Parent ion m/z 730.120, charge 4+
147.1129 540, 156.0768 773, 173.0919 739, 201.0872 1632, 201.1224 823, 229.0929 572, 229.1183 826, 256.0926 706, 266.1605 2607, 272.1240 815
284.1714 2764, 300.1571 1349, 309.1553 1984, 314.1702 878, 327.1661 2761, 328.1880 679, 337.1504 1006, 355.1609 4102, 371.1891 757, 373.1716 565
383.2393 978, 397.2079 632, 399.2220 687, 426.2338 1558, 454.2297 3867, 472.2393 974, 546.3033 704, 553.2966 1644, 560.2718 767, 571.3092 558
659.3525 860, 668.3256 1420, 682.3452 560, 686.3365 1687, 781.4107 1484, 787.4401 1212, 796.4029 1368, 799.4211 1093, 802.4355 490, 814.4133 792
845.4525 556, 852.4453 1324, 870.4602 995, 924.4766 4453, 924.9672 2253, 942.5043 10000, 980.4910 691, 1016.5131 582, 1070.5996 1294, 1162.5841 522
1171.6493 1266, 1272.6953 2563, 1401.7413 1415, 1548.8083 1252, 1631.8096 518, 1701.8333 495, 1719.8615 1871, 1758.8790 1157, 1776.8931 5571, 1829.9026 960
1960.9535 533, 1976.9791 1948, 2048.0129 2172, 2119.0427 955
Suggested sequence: EGSVVVDLAAEAGGNFETTKPGELYVHK
Confidence: confident
Calculated monoisotopic mass: 2916.4505 Da | Protein's organism: Cricetulus griseus | Precursor neutral mass: 2916.451 Da
Ions assigned:
147.11: y1
173.09: int(AE-CO)
201.09: int(AE)
201.12: int(DL-CO)
229.09: int(GGN)
229.12: int(DL)
256.09: b3-H2O
266.16: y2-H2O
272.12: int(AAE)
284.17: y2
300.16: int(DLA)
314.17: int(VVD)
328.19: int(VDL)
355.16: b4-H2O
373.17: b4
383.24: y3
397.21: int(PGEL)
399.22: int(VDLA)
454.23: b5-H2O
472.24: b5
546.30: y4
553.30: b6-H2O
560.27: int(PGELY)
571.31: b6
668.33: b7-H2O
686.34: b7
781.41: b8-H2O
799.42: b8
845.45: y7
852.45: b9-H2O
870.46: b9
924.48: y17^2+
942.50: y8
1070.60: y9
1171.65: y10
1272.70: y11
1401.74: y12
1548.81: y13
1719.86: y15
1758.88: y16-H2O
1776.89: y16
1976.98: y18
2048.01: y19
2119.04: y20

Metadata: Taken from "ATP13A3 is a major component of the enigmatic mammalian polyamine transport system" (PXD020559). The sample derives from Cricetulus griseus. The study asks why mutant Chinese hamster ovary cells (CHO-MG) take up less polyamine and resist the polyamine synthesis inhibitor MGBG. Label-free membrane proteomics compared four biological replicates each of wild-type CHO and CHO-MG cells, alongside genome sequencing and knockdown or complementation of ATP13A3. Recorded for this sample: strain: CHO cells; material: cells; extract: membrane fraction. The proteins had been digested by trypsin. Acquisition instrument: Q Exactive HF. Processing: isotope clusters collapsed and converted to charge 1; other peaks left as measured.